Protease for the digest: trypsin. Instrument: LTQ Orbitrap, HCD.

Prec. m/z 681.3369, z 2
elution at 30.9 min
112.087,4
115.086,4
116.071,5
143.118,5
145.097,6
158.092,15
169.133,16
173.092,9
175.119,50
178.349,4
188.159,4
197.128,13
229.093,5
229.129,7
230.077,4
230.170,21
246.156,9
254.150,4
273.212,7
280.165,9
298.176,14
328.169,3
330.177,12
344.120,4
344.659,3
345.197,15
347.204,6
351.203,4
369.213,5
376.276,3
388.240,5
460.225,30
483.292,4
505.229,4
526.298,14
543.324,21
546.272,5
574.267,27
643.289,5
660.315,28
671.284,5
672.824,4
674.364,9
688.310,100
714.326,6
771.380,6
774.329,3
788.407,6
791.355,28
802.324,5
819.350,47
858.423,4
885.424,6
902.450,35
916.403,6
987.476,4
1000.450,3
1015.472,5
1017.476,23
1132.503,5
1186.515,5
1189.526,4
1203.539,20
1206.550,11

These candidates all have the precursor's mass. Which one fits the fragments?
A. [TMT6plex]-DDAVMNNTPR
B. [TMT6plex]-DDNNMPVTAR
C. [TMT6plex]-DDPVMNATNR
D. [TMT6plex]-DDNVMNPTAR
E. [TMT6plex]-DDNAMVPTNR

[TMT6plex]-DDNNMPVTAR, option B.

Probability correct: 0.99
Annotated peaks: imm(R-NH3) (112.087) | internal TA-CO (145.097) | y1-NH3 (158.092) | internal PV-CO (169.133) | internal TA (173.092) | y1 (175.119) | internal PV (197.128) | internal NN (229.093) | y2-NH3 (229.129) | internal DN (230.077) | whole tag (230.170) | y2 (246.156) | internal PVT-H2O (280.165) | internal PVT (298.176) | internal MPV (328.169) | y3-NH3 (330.177) | internal DNN (344.120) | b1 (345.197) | y3 (347.204) | internal PVTA (369.213) | b2 (460.225) | y5-NH3 (526.298) | y5 (543.324) | a3 (546.272) | b3 (574.267) | a4 (660.315) | b4-NH3 (671.284) | precursor-NH3(2+) (672.824) | y6 (674.364) | b4 (688.310) | y7-NH3 (771.380) | y7 (788.407) | a5 (791.355) | b5-NH3 (802.324) | b5 (819.350) | y8-NH3 (885.424) | y8 (902.450) | b6 (916.403) | a7 (987.476) | y9-NH3 (1000.450) | b7 (1015.472) | y9 (1017.476)